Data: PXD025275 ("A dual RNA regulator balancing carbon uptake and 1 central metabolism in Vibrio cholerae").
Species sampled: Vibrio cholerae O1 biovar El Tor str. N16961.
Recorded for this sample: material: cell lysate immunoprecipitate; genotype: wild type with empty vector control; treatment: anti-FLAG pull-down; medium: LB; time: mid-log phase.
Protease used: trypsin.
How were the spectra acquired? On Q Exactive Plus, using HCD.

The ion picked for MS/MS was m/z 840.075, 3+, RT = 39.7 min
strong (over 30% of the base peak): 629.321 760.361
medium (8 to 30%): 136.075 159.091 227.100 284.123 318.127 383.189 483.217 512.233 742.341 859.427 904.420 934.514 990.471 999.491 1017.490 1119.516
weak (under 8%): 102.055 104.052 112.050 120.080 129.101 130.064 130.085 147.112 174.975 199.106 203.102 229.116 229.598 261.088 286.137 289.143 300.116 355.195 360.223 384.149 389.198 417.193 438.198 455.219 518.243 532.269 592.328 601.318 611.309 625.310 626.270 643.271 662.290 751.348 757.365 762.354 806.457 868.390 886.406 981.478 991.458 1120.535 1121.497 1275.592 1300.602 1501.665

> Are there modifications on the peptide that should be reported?
Modifications to report: none.

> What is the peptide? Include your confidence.
TTDVTGSIELPEGVEMVMPGDNVK
Confidence in the match: very strong, 99%
Other possibilities: none

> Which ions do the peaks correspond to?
{"immonium E": 102.055, "immonium M": 104.052, "y1-H2O": 129.101, "y1-NH3": 130.085, "y1": 147.112, "int. PE-CO": 199.106, "b2": 203.102, "int. PE": 227.100, "int. VE": 229.116, "int. EM": 261.088, "int. PEG": 284.123, "int. EGV": 286.137, "b3-H2O": 300.116, "b3": 318.127, "y3": 360.223, "int. PEGV": 383.189, "int. PGDN": 384.149, "a4": 389.198, "b4": 417.193, "int. PGDNV": 483.217, "int. PEGVE": 512.233, "b5": 518.243, "y5": 532.269, "y6-H2O": 611.309, "y6": 629.321, "int. PEGVEM": 643.271, "b7": 662.290, "y7-H2O": 742.341, "y14^2": 751.348, "b8-H2O": 757.365, "y7": 760.361, "y8": 859.427, "b9-H2O": 886.406, "b9": 904.420, "y9": 990.471, "b10-H2O": 999.491, "b10": 1017.490, "y10": 1119.516, "y12": 1275.592, "b13": 1300.602, "y14": 1501.665}

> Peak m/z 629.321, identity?
Peak at m/z 629.321, assigned y6: the last 6 residues (PGDNVK), charge 1+.